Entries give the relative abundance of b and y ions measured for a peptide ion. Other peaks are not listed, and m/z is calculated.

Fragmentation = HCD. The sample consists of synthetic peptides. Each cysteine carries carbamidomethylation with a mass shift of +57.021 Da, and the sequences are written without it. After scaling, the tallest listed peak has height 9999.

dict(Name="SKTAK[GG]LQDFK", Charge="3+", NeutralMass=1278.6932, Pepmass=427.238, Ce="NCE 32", peak_list=[
    (147.1128,3401,"y1"),
    (216.1343,4299,"b2"),
    (294.1812,9999,"y2"),
    (315.6821,300,"b5²⁺"),
    (317.1819,1100,"b3"),
    (325.6790,100,"y5²⁺"),
    (372.2242,100,"b6²⁺"),
    (388.2191,1300,"b4"),
    (409.2082,3100,"y3"),
    (446.7480,200,"y6²⁺"),
    (482.2665,200,"y7²⁺"),
    (532.7904,100,"y8²⁺"),
    (537.2667,3000,"y4"),
    (596.8379,200,"y9²⁺"),
    (630.3569,1000,"b5"),
    (650.3508,4099,"y5"),
    (743.4410,300,"b6"),
    (892.4887,400,"y6"),
    (963.5258,100,"y7")
])

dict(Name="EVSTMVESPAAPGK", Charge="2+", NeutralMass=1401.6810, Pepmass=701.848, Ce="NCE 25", peak_list=[
    (147.1128,658,"y1"),
    (204.1343,395,"y2"),
    (229.1183,1974,"b2"),
    (301.1870,9999,"y3"),
    (316.1503,658,"b3"),
    (372.2242,658,"y4"),
    (417.1980,526,"b4"),
    (493.7524,263,"y10²⁺"),
    (540.3140,2236,"y6"),
    (544.2762,132,"y11²⁺"),
    (548.2385,1316,"b5"),
    (587.7922,263,"y12²⁺"),
    (627.3461,3027,"y7"),
    (647.3069,658,"b6"),
    (756.3887,5922,"y8"),
    (776.3495,395,"b7"),
    (855.4570,6054,"y9"),
    (863.3815,526,"b8"),
    (986.4976,2632,"y10"),
    (1031.4714,263,"b10"),
    (1087.5452,1448,"y11"),
    (1102.5085,1053,"b11"),
    (1174.5773,2895,"y12")
])

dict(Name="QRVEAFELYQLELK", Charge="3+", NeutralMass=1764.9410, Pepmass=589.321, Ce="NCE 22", peak_list=[
    (147.1128,1100,"y1"),
    (260.1969,1400,"y2"),
    (292.6612,300,"b5²⁺"),
    (315.6947,300,"y5²⁺"),
    (366.1954,1100,"b6²⁺"),
    (389.2395,1200,"y3"),
    (397.2263,2300,"y6²⁺"),
    (430.7167,5297,"b7²⁺"),
    (453.7684,2199,"y7²⁺"),
    (487.2587,3899,"b8²⁺"),
    (502.3235,2500,"y4"),
    (513.2780,500,"b4"),
    (518.2897,400,"y8²⁺"),
    (568.7904,1200,"b9²⁺"),
    (584.3151,3300,"b5"),
    (591.8239,600,"y9²⁺"),
    (630.3821,4599,"y5"),
    (632.8196,1300,"b10²⁺"),
    (689.3617,900,"b11²⁺"),
    (731.3835,3200,"b6"),
    (753.8830,1400,"b12²⁺"),
    (793.4454,9999,"y6"),
    (810.4250,500,"b13²⁺"),
    (860.4261,8100,"b7"),
    (906.5295,4699,"y7"),
    (973.5101,3501,"b8"),
    (1035.5721,1899,"y8"),
    (1136.5735,200,"b9")
])

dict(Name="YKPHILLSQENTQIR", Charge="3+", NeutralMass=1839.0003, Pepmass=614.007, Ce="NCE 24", peak_list=[
    (175.1190,1515,"y1"),
    (288.2030,909,"y2"),
    (292.1656,3029,"b2"),
    (376.7263,2727,"b6²⁺"),
    (416.2616,1515,"y3"),
    (433.2683,3940,"b7²⁺"),
    (444.7303,909,"y7²⁺"),
    (476.7844,2121,"b8²⁺"),
    (488.2463,1515,"y8²⁺"),
    (517.3093,2727,"y4"),
    (526.2772,1212,"b4"),
    (540.8137,3332,"b9²⁺"),
    (544.7884,909,"y9²⁺"),
    (605.3350,3635,"b10²⁺"),
    (631.3522,6362,"y5"),
    (639.3613,1515,"b5"),
    (657.8724,909,"y11²⁺"),
    (662.3564,1817,"b11²⁺"),
    (752.4454,1817,"b6"),
    (760.3948,6664,"y6"),
    (774.9283,9999,"y13²⁺"),
    (776.9095,1212,"b13²⁺"),
    (865.5294,3029,"b7"),
    (888.4534,2727,"y7"),
    (952.5615,1515,"b8"),
    (975.4854,3940,"y8"),
    (1088.5695,1212,"y9"),
    (1209.6626,606,"b10")
])